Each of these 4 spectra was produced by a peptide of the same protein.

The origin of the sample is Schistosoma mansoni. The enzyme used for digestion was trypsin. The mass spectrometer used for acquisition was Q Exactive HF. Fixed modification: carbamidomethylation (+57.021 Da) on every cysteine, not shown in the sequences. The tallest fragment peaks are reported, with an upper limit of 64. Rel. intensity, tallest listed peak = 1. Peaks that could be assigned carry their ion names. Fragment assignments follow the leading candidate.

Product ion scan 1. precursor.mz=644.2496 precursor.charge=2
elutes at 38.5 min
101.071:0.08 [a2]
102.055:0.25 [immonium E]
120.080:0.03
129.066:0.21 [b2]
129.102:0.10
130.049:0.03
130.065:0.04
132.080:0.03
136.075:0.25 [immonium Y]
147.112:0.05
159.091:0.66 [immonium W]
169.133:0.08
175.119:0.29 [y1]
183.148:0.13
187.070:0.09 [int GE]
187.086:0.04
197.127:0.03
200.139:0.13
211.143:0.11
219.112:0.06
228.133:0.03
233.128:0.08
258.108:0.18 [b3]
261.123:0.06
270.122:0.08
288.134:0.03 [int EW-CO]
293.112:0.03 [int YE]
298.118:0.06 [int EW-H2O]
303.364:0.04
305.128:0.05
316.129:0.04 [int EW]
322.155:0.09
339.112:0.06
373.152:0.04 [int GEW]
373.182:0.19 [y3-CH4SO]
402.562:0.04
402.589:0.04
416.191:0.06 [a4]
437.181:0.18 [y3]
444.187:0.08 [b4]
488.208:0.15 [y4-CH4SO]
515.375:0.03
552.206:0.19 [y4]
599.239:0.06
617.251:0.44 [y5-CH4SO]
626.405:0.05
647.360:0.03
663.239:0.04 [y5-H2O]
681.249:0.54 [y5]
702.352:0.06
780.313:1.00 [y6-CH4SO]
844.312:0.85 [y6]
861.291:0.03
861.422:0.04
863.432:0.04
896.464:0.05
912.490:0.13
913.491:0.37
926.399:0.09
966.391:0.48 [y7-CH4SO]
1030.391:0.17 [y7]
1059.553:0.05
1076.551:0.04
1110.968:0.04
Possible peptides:
#1 AGEWYEDM[+15.9949]DR [0.98]

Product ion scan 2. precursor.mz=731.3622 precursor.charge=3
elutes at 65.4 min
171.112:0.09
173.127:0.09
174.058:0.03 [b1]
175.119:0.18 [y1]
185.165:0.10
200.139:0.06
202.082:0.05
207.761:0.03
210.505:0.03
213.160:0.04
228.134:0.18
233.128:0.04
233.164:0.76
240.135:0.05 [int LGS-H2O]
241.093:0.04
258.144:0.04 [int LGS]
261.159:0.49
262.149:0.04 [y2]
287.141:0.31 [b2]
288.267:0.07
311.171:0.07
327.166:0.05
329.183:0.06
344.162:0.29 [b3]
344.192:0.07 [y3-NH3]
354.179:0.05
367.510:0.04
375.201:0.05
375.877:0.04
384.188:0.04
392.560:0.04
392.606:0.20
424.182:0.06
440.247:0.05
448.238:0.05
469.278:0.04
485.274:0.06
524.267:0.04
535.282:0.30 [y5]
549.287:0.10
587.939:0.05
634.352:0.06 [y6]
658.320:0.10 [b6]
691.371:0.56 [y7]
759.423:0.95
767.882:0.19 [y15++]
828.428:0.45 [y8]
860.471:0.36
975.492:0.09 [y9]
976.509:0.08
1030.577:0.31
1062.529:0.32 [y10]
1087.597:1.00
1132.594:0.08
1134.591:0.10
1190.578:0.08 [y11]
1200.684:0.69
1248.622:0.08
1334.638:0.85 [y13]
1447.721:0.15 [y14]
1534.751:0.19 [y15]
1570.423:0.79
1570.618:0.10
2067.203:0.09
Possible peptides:
#1 [+42.0106]-MLGSNLSIGSQSFHGVSSVSR [0.99]
Likely also present: LFIGGLTPLTTEAK/2 at m/z 730.92, with b2 = 261.16 | y4 = 448.24 | y5 = 549.29 | y7 = 759.42 | y8 = 860.47 | y10 = 1030.58 | y11 = 1087.60 | y12 = 1200.68

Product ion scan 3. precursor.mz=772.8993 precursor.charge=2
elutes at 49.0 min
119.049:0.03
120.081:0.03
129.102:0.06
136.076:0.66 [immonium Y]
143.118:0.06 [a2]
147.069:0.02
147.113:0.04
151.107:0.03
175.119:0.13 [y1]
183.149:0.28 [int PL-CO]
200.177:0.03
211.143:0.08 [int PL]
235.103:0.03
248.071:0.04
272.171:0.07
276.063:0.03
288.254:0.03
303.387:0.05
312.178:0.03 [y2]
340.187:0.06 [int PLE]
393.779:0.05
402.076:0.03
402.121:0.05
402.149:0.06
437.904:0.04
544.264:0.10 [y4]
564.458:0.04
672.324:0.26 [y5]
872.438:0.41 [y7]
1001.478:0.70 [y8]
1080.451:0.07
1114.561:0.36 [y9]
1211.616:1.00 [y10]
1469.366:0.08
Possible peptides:
#1 GLYPLETVQTMHR [0.99]

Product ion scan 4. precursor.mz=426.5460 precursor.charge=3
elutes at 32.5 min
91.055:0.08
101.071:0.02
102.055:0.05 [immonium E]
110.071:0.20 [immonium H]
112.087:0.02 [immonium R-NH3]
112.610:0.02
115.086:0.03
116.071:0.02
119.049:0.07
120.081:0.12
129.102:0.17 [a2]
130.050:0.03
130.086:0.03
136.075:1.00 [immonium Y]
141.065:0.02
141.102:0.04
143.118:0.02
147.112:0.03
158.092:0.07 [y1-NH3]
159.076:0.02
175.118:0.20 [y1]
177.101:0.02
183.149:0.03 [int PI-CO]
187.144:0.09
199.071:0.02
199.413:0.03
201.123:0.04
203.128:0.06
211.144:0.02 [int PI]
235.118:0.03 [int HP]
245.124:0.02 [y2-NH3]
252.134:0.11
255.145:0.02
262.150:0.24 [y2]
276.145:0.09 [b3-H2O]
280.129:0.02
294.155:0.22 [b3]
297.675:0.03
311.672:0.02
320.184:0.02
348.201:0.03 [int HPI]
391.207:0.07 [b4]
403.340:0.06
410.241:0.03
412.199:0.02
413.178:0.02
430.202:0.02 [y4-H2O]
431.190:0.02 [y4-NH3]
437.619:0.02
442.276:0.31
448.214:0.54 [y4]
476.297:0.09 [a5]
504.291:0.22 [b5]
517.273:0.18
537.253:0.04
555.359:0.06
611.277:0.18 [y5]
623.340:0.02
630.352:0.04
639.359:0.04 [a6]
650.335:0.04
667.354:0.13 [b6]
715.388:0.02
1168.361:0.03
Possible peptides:
#1 GVHPIYYGESR [0.99]

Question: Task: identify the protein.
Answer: Pyruvate kinase (A0A3Q0KH21).

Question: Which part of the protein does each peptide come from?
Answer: MLGSNLSIGSQSFHGVSSVSR (1-21), GLYPLETVQTMHR (380-392), GVHPIYYGESR (480-490), AGEWYEDMDR (491-500).

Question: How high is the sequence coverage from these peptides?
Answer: 55 of the 561 residues, or 10%.